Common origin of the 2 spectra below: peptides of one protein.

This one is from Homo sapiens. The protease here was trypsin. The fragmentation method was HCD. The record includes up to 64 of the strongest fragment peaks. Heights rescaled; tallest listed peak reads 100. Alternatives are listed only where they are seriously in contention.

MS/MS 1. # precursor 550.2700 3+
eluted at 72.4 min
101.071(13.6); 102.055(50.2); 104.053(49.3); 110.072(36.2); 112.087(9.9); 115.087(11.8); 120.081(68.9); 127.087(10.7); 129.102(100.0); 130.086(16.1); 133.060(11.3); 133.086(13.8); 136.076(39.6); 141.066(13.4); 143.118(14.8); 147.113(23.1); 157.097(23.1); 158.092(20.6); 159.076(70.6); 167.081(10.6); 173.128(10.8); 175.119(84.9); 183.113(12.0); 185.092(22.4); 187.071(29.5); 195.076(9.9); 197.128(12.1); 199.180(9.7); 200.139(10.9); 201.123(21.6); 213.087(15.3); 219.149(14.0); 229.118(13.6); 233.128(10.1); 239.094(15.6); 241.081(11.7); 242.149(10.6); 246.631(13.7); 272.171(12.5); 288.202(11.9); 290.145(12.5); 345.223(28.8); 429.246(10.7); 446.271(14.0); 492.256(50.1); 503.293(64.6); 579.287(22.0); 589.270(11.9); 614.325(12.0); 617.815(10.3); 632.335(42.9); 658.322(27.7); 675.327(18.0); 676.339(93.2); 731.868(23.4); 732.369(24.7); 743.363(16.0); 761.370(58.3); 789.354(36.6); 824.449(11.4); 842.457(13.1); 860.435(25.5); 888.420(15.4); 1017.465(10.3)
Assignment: DALDRSMVEEGTGLR
Confidence: 99%
Marked peaks:
101.071(13.6) none; 102.055(50.2) imm E; 104.053(49.3) imm M; 110.072(36.2) none; 112.087(9.9) imm R-NH3; 115.087(11.8) none; 120.081(68.9) none; 127.087(10.7) none; 129.102(100.0) none; 130.086(16.1) none; 133.060(11.3) none; 133.086(13.8) none; 136.076(39.6) none; 141.066(13.4) none; 143.118(14.8) none; 147.113(23.1) none; 157.097(23.1) none; 158.092(20.6) y1-NH3; 159.076(70.6) a2; 167.081(10.6) none; 173.128(10.8) none; 175.119(84.9) y1; 183.113(12.0) none; 185.092(22.4) none; 187.071(29.5) b2; 195.076(9.9) none; 197.128(12.1) none; 199.180(9.7) none; 200.139(10.9) none; 201.123(21.6) internal LD-CO; 213.087(15.3) none; 219.149(14.0) none; 229.118(13.6) internal LD; 233.128(10.1) none; 239.094(15.6) none; 241.081(11.7) none; 242.149(10.6) none; 246.631(13.7) none; 272.171(12.5) none; 288.202(11.9) y2; 290.145(12.5) none; 345.223(28.8) y3; 429.246(10.7) y4-NH3; 446.271(14.0) y4; 492.256(50.1) none; 503.293(64.6) y5; 579.287(22.0) none; 589.270(11.9) none; 614.325(12.0) y6-H2O; 617.815(10.3) y11^2+; 632.335(42.9) y6; 658.322(27.7) none; 675.327(18.0) y12^2+; 676.339(93.2) none; 731.868(23.4) y13^2+; 732.369(24.7) y13^2+ iso1; 743.363(16.0) y7-H2O; 761.370(58.3) y7; 789.354(36.6) b7; 824.449(11.4) none; 842.457(13.1) none; 860.435(25.5) none; 888.420(15.4) b8; 1017.465(10.3) b9

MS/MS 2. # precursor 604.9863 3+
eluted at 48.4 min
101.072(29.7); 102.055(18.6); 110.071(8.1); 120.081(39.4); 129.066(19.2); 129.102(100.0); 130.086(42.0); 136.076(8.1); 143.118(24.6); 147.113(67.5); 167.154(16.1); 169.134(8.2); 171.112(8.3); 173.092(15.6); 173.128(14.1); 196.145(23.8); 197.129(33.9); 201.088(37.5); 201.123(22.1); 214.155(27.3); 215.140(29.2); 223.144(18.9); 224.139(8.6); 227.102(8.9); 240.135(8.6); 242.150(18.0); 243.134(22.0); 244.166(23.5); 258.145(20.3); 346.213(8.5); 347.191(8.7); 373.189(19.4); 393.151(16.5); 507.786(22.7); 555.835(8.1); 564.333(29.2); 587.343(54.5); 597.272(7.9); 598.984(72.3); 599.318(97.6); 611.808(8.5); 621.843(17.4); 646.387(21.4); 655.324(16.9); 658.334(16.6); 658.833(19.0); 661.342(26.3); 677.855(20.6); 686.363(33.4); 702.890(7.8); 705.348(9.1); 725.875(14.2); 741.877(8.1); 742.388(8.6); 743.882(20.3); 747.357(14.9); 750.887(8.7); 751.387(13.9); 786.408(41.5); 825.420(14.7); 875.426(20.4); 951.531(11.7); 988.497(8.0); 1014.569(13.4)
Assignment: QLAEEDLAQQRALAEK
Confidence: 99%
Marked peaks:
101.072(29.7) a1; 102.055(18.6) imm E; 110.071(8.1) none; 120.081(39.4) none; 129.066(19.2) none; 129.102(100.0) y1-H2O; 130.086(42.0) y1-NH3; 136.076(8.1) none; 143.118(24.6) none; 147.113(67.5) y1; 167.154(16.1) none; 169.134(8.2) none; 171.112(8.3) none; 173.092(15.6) internal AE-CO; 173.128(14.1) none; 196.145(23.8) none; 197.129(33.9) none; 201.088(37.5) internal AE; 201.123(22.1) none; 214.155(27.3) a2; 215.140(29.2) none; 223.144(18.9) none; 224.139(8.6) b2-H2O; 227.102(8.9) none; 240.135(8.6) none; 242.150(18.0) b2; 243.134(22.0) none; 244.166(23.5) none; 258.145(20.3) y2-H2O; 346.213(8.5) none; 347.191(8.7) y3; 373.189(19.4) none; 393.151(16.5) none; 507.786(22.7) y9^2+; 555.835(8.1) none; 564.333(29.2) y10^2+; 587.343(54.5) none; 597.272(7.9) none; 598.984(72.3) precursor-H2O^3+; 599.318(97.6) precursor-H2O^3+ iso1; 611.808(8.5) none; 621.843(17.4) y11^2+; 646.387(21.4) none; 655.324(16.9) none; 658.334(16.6) none; 658.833(19.0) none; 661.342(26.3) none; 677.855(20.6) y12-NH3^2+; 686.363(33.4) y12^2+; 702.890(7.8) none; 705.348(9.1) none; 725.875(14.2) none; 741.877(8.1) y13-H2O^2+; 742.388(8.6) none; 743.882(20.3) none; 747.357(14.9) none; 750.887(8.7) y13^2+; 751.387(13.9) y13^2+ iso1; 786.408(41.5) y14^2+; 825.420(14.7) none; 875.426(20.4) none; 951.531(11.7) none; 988.497(8.0) none; 1014.569(13.4) y9

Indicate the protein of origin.
Plectin (PLEC, Q15149).